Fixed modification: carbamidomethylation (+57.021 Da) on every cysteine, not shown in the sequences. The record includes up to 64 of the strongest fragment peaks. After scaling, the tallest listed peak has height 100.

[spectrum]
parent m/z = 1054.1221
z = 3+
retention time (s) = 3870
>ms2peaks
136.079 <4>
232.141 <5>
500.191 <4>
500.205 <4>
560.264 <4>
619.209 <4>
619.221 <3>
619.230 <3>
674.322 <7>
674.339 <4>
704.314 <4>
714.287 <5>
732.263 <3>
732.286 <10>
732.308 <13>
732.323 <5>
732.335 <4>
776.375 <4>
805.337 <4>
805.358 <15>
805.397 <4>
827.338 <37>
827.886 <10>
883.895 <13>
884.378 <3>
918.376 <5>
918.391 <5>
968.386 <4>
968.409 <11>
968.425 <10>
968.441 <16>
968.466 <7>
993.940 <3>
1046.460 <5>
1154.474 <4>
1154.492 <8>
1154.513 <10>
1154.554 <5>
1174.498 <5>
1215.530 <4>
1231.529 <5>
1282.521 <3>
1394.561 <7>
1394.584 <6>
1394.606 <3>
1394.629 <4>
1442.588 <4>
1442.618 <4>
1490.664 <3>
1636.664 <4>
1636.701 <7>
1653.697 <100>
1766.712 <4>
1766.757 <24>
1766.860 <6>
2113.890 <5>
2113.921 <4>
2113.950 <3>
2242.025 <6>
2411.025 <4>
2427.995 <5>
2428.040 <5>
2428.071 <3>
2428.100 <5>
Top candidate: SCQDQIWQQGYLPNCQWYMNEQAGR
How sure: confident
Modified residues: only the fixed ones | Formula: C135H194N40O43S3 | Error: +1.9 ppm | Share of listed intensity explained: 57% | Backbone bonds with an ion: 13 of 24 | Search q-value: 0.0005 | Precursor neutral mass: 3159.344 Da | Stretches of unproven order: S1-Q5, P13-N14, C15-Q16, N20-A23, G24-R25
Peaks accounted for:
y2 232.14
internal PNCQ 500.19
b5 619.21
y6 674.32
b6-H2O 714.29
b6 732.31
y7 805.36
y13 2+ 827.34
y14 2+ 883.90
b7 918.38
y8 968.43
y16 2+ 993.94
y9 1154.51
b9 1174.50
b10 1231.53
b11 1394.58
y11 1442.59
b12-NH3 1490.66
y13-NH3 1636.66
y13 1653.70
y14 1766.76
y19-H2O 2411.03

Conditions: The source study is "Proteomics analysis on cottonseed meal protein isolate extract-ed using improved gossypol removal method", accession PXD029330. Source organism: Gossypium hirsutum. The study developed an alkaline extraction with an acidified ethanol gossypol-removal step to make a cottonseed meal protein isolate fit for human food. Label-free shotgun proteomics compared the isolate before and after gossypol removal, with three biological replicates each. Digestibility fractions from an in vitro pepsin and trypsin/chymotrypsin assay were also profiled. Proteins were cut into peptides with trypsin. Instrument = TripleTOF 6600.